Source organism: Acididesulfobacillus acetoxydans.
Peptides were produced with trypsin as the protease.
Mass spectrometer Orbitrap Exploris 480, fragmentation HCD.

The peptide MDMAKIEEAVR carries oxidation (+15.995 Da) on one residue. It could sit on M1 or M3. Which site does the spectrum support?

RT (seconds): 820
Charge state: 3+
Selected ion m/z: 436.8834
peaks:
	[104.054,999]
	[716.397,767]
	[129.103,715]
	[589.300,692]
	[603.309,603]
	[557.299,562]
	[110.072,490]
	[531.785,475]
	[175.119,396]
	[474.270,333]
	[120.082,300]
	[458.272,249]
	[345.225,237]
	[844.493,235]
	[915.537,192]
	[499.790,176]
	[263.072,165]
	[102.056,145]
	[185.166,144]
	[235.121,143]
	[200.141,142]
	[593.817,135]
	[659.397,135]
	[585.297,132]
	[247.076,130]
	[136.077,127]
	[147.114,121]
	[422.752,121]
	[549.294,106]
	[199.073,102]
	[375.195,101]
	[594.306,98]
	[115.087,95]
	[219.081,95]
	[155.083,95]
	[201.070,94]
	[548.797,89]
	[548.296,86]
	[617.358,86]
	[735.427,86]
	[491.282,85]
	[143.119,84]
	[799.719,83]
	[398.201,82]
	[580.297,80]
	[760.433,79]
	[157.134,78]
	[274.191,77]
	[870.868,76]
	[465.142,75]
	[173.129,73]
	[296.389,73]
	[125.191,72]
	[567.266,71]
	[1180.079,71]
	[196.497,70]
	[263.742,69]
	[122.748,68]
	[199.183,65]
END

b2 at 247.076, y9 2+ at 531.785 and y10 2+ at 589.300: consistent with M3, not with M1. The modification is placed on M3, which gives MDM[+15.9949]AKIEEAVR.

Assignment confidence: almost certain
Peak annotations: 102.056 = immonium E | 104.054 = immonium M | 175.119 = y1 | 200.141 = AK internal | 219.081 = a2 | 247.076 = b2 | 263.072 = DM[+15.9949] internal | 274.191 = y2 | 345.225 = y3 | 422.752 = y7 2+ | 458.272 = y8 2+ | 465.142 = b4 | 474.270 = y4 | 499.790 = y9-CH4SO 2+ | 531.785 = y9 2+ | 557.299 = y10-CH4SO 2+ | 580.297 = y10-H2O 2+ | 585.297 = y5-H2O | 589.300 = y10 2+ | 603.309 = y5 | 716.397 = y6 | 844.493 = y7 | 915.537 = y8